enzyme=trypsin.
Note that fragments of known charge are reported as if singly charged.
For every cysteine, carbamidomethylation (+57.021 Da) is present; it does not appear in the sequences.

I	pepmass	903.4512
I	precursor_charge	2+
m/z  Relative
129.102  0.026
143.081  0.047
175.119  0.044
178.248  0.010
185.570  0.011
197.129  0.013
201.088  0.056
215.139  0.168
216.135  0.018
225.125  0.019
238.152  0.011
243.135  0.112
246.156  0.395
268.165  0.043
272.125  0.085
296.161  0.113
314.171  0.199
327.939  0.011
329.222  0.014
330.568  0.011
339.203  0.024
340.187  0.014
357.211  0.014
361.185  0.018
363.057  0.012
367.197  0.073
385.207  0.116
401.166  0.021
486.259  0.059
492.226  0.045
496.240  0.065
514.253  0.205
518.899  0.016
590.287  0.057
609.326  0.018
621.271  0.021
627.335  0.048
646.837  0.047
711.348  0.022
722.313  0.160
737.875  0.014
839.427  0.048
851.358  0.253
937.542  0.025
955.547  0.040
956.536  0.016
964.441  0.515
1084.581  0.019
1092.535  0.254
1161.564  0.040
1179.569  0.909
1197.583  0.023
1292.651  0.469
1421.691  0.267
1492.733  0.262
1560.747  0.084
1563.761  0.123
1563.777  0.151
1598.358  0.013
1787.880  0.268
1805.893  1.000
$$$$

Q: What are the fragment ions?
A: 143.081 internal-AA | 175.119 y1 | 201.088 internal-AE | 215.139 a2 | 216.135 internal-SK | 225.125 b2-H2O | 243.135 b2 | 246.156 y2 | 272.125 internal-AAE | 296.161 b3-H2O | 314.171 b3 | 357.211 a4 | 361.185 y3 | 367.197 b4-H2O | 385.207 b4 | 486.259 a5 | 492.226 y4 | 496.240 b5-H2O | 514.253 b5 | 590.287 y10^2 | 609.326 b6-H2O | 621.271 y5 | 627.335 b6 | 711.348 y12^2 | 722.313 y6 | 851.358 y7 | 937.542 b9-H2O | 955.547 b9 | 964.441 y8 | 1084.581 b10 | 1092.535 y9 | 1161.564 y10-H2O | 1179.569 y10 | 1292.651 y11 | 1421.691 y12 | 1492.733 y13 | 1560.747 b14 | 1563.761 y14 | 1805.893 prec

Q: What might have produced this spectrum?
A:
- ELAAEISKLETEMDAR (0.99)

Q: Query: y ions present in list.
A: y1, y2, y3, y4, y5, y6, y7, y8, y9, y10, y11, y12, y13 and y14.

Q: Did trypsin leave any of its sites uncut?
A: The enzyme failed to cut after K8, giving a count of 1.

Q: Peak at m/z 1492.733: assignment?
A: The signal at m/z 1492.733 corresponds to y13, namely the last 13 residues (AEISKLETEMDAR), charge 1+.

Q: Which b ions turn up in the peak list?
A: b2, b3, b4, b5, b6, b9, b10 and b14.